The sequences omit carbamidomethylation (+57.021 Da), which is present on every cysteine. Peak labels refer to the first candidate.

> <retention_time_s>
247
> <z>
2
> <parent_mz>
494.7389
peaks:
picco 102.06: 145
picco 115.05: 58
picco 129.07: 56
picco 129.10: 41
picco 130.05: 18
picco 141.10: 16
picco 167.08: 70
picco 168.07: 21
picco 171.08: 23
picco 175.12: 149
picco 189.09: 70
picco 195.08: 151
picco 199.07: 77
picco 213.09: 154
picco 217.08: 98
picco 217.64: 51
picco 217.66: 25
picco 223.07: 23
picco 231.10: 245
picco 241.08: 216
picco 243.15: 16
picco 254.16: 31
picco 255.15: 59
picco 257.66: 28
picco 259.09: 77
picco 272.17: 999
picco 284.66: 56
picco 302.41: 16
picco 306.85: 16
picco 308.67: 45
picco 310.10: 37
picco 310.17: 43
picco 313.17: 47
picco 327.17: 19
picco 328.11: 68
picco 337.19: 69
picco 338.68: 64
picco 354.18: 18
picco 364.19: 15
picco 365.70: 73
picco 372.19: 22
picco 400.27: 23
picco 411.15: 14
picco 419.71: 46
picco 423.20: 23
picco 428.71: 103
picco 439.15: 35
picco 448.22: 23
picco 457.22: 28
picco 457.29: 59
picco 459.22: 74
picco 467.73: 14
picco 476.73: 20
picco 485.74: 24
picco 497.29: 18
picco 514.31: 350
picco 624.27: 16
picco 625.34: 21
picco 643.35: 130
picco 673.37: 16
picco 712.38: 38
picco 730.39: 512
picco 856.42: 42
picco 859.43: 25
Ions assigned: a_1 (102.06); y_1 (175.12); internal ES-CO (189.09); internal ES-H2O (199.07); internal ES (217.08); a_2 (231.10); b_2-H2O (241.08); y_2-H2O (254.16); y_2-NH3 (255.15); b_2 (259.09); y_2 (272.17); y_4-H2O++ (313.17); b_3-H2O (328.11); internal EK[+114.0429]-H2O (354.18); y_5++ (365.70); internal EK[+114.0429] (372.19); internal SEK[+114.0429] (459.22); p-H2O++ (485.74); y_3-NH3 (497.29); y_3 (514.31); y_4-H2O (625.34); y_4 (643.35); y_5-H2O (712.38); y_5 (730.39); y_6 (859.43)
Interpretation: EESEK[+114.0429]PR, 99%
Chemical formula: C39H65N13O17 | Calculated monoisotopic mass: 987.4621 Da | Precursor mass error: +1.1 ppm | Share of listed intensity explained: 69% | Backbone bonds with an ion: 6 of 6 | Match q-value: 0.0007 | From protein: Chromobox protein homolog 1 (CBX1, P83916) | Taxon: Homo sapiens | Neutral mass: 987.463 Da | Order not shown by the fragments: none

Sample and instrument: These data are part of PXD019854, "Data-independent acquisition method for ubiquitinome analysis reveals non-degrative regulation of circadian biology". Sample from Homo sapiens. The study develops a data-independent acquisition workflow for antibody-enriched diGly (ubiquitin remnant) peptides and applies it to TNF signaling and the circadian ubiquitinome in human cell lines. Experimental condition: strain: U2OS; material: cells; treatment: MG132 (proteasome inhibitor); dose: 10 µM; time: 4 h; medium: DMEM with 10% fetal bovine serum; extract: diGly (K-ε-GG) antibody enrichment; fraction: pool P2. Protease used: trypsin. Tandem mass spectra were obtained on Q Exactive by means of HCD fragmentation.